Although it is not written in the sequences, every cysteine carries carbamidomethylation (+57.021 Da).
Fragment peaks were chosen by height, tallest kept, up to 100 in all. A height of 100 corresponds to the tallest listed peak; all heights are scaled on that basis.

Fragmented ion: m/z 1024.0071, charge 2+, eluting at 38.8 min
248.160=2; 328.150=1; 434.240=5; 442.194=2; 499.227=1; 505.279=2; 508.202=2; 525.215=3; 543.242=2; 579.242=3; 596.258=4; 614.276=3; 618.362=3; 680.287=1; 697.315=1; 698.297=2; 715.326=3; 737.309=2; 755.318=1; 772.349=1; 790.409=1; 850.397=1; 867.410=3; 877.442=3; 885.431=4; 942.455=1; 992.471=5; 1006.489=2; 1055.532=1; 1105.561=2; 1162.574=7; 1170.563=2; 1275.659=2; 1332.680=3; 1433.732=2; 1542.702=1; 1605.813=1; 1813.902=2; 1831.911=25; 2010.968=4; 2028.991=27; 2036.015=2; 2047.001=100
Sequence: QSPETATGLGIDSGDLAWTK
Conf.: 0.99
Also possible: n/a
Modified residues: none
Elemental formula: C88H139N23O33
Theoretical neutral mass: 2045.9906 Da
Mass error: +4.4 ppm
Explained intensity: 77%
Cleavages seen: 15 of 19
Protein: Conserved hypothetical cytosolic protein (CCNA_01139, A0A0H3C6K4)
Protein's organism: Caulobacter vibrioides
Fragment assignments: 2047.001 precursor, 1831.911 y18, 1162.574 y11, 434.240 y3, 992.471 y9, 885.431 b9, 614.276 b6, 1332.680 y13, 877.442 y8, 715.326 b7, 618.362 y5, 1275.659 y12, 698.297 b7-NH3, 1813.902 y18-H2O, 505.279 y4, 543.242 b5, 1433.732 y14, 442.194 b4, 1170.563 b12, 248.160 y2, 1105.561 y10, 697.315 b7-H2O, 328.150 internal-PET, 1055.532 b11, 772.349 b8, 790.409 y7, 755.318 b8-NH3, 1605.813 y16, 942.455 b10

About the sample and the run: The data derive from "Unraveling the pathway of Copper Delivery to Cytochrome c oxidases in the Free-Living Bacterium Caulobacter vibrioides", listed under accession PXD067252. Sample from Caulobacter vibrioides NA1000. The enzyme used for digestion was trypsin. The spectra were recorded on timsTOF Pro.